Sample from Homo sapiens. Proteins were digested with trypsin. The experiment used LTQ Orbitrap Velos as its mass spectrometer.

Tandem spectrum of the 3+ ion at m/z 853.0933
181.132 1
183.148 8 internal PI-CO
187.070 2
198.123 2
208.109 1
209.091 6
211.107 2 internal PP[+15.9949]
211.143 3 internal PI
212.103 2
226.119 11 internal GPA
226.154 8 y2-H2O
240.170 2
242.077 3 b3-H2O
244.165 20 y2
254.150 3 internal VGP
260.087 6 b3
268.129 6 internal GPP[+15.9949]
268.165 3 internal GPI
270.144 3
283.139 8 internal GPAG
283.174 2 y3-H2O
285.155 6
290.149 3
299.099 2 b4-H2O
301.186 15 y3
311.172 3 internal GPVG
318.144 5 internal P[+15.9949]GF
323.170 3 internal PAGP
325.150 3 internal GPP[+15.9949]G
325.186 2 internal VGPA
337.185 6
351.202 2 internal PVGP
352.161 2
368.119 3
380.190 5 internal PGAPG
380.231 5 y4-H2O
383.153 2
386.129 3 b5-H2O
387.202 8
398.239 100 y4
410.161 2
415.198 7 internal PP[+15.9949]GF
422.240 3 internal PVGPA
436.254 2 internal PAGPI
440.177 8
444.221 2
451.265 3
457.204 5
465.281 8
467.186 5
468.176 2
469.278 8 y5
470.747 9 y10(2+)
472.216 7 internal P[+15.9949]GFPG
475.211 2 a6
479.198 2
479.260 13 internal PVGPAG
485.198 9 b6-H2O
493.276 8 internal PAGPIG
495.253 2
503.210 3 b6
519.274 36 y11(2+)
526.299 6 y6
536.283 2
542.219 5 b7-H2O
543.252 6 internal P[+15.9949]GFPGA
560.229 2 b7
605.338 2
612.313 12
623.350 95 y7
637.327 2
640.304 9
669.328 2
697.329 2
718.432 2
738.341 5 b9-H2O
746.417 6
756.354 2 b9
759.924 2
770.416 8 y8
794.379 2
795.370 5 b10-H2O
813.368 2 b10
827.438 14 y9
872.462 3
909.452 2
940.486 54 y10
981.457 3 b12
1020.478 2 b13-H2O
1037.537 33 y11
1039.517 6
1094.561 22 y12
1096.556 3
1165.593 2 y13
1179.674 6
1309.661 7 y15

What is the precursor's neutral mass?
2556.258 Da, which is the difference m/z − 1.00728 multiplied by 3.

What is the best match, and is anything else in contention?
GSDGSVGPVGPAGPIGSAGPP[+15.9949]GFPGAPGPK
Estimated confidence: probable
Next best: none close

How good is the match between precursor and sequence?
Calculation gives m/z 853.0942, hence an error of -1.1 ppm.